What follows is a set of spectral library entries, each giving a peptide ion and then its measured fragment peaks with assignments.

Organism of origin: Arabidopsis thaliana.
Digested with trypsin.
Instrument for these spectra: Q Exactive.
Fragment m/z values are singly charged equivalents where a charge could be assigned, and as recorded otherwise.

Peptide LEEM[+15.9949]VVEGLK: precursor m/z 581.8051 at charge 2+
120.080[7]|122.080[24]|129.101[8] [y1-H2O]|
130.085[7] [y1-NH3]|136.075[19]|141.102[5]|
147.112[5] [y1]|169.096[8]|173.127[3]|
175.118[8]|185.128[9]|195.075[4]|
197.127[4]|215.138[49] [a2]|217.132[21]|
232.139[4]|243.132[29] [b2]|245.127[9]|
248.159[6]|249.158[25]|270.142[4]|
277.152[5]|316.163[7]|317.216[12] [y3]|
358.142[5]|415.240[6]|426.229[5]|
428.248[8] [y4-H2O]|434.217[5]|446.259[21] [y4]|
475.284[6]|475.733[8]|486.289[19]|
488.318[5]|545.326[25] [y5]|547.298[29]|
549.805[4] [precursor-CH4SO^2]|563.321[3]|572.741[4]|
572.780[11]|572.820[5]|574.349[11]|
584.348[100]|617.356[6]|644.392[25] [y6]|
675.398[15]|727.432[6] [y7-CH4SO]|746.395[15]|
746.442[5]|770.413[4]|791.429[19] [y7]|
847.483[73]|849.443[19]|856.471[41] [y8-CH4SO]|
885.436[62]|905.469[4]|918.520[88]|
920.471[45] [y8]|985.518[16] [y9-CH4SO]|997.564[40]|
1015.573[81]|1049.508[21] [y9]|1161.642[69]|
1162.515[90]
Chance of being right: 0.99

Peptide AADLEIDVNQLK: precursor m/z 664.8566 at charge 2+
120.080[3]|122.081[2]|129.101[1] [y1-H2O]|
136.075[6]|143.081[3] [b2]|143.117[1]|
147.112[9] [y1]|159.875[1]|163.059[1]|
175.118[4]|179.069[1]|193.097[2]|
194.316[1]|197.127[3]|200.138[2]|
201.122[5]|205.808[1]|212.101[1]|
215.138[8]|225.121[1]|228.132[4]|
229.118[2]|243.132[3]|249.158[3]|
252.231[1]|258.107[28] [b3]|260.195[9] [y2]|
277.153[2]|323.202[2]|343.195[8] [a4]|
354.164[5]|356.215[2] [int LEI]|371.190[10] [b4]|
425.032[2]|439.253[2]|460.471[2]|
460.502[4]|480.248[5]|502.296[5] [y4]|
523.274[22]|523.767[4]|601.363[8] [y5]|
632.330[3]|647.343[4]|673.368[3]|
704.429[2]|716.389[13] [y6]|724.330[4]|
744.393[14]|746.375[21]|761.378[2]|
829.471[10] [y7]|845.444[11]|931.478[2]|
958.521[30] [y8]|1003.515[11]|1019.522[35]|
1025.606[5]|1047.587[33]|1063.550[100]|
1071.604[8] [y9]|1087.573[4]|1118.165[2]|
1310.695[20]
Chance of being right: 0.99

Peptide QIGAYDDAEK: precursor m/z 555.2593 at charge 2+
136.075[3] [Y immonium]|140.925[2]|150.567[2]|
153.565[2]|192.601[3]|196.144[8]|
197.128[13]|197.247[3]|203.868[3]|
214.154[19] [a2]|224.139[3] [b2-H2O]|226.804[3]|
257.771[3]|262.875[3]|274.038[3]|
282.145[9] [b3-NH3]|321.638[3]|325.186[5]|
328.152[3]|330.918[3]|332.332[4]|
347.191[6] [y3]|371.453[3]|392.116[4]|
452.676[7]|452.705[4]|462.220[5] [y4]|
514.734[7]|577.246[18] [y5]|645.949[6]|
725.573[4]|740.307[61] [y6]|745.312[4] [b7-H2O]|
745.459[4]|825.432[5]|868.368[100] [y8]|
887.310[4]|1017.848[5]|1091.498[50]
Chance of being right: 0.99

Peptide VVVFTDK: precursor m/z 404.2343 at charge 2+
120.081[19] [F immonium]|129.102[9] [y1-H2O]|130.086[2] [y1-NH3]|
136.075[4]|147.112[9] [y1]|157.133[5]|
170.060[5]|171.149[62] [a2]|173.128[2]|
175.119[2]|185.128[2]|199.144[20] [b2]|
201.123[1]|219.148[8] [int VF-CO]|223.063[2]|
226.118[2]|231.113[1]|235.107[3]|
244.128[3] [y2-H2O]|247.143[10] [int VF]|251.642[1]|
262.139[16] [y2]|276.287[1]|299.060[1]|
322.186[13]|333.188[1]|337.122[2]|
345.175[3] [y3-H2O]|363.186[34] [y3]|394.670[1]|
395.163[2]|411.723[1]|412.227[2]|
418.265[1]|437.214[2]|439.306[1]|
439.821[2]|445.206[2]|463.218[2] [int VFTD]|
492.242[8] [y4-H2O]|495.189[1]|510.254[30] [y4]|
529.297[2]|531.286[1]|531.327[1]|
547.307[2]|552.237[1]|553.183[1]|
591.312[3] [y5-H2O]|609.322[100] [y5]|623.276[12]|
672.366[2]|694.314[10]|708.390[25] [y6]|
746.385[10]
Chance of being right: 0.99